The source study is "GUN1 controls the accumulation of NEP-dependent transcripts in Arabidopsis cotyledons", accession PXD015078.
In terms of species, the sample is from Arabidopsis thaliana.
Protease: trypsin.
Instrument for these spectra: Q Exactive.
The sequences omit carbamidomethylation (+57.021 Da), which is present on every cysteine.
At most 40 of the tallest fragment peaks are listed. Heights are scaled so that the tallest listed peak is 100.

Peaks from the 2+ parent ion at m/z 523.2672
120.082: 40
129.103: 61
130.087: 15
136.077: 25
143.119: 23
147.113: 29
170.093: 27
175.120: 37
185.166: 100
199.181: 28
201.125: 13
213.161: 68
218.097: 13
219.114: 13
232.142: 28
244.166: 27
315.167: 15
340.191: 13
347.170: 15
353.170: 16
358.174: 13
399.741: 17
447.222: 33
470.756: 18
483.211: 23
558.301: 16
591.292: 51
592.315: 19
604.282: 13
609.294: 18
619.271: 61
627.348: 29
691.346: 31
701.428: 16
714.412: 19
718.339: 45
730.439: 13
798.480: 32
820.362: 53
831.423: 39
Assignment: FAVHPFN[+0.9840]GR
Confidence: 98%
Measured neutral mass: 1044.520 Da | Residues the ladder does not order: F1-A2, V3-H4, P5-F6
Interpreted peaks:
- immonium F, 120.082
- y(1), 175.120
- b(2), 219.114
- y(2), 232.142
- y(3), 347.170
- y(5), 591.292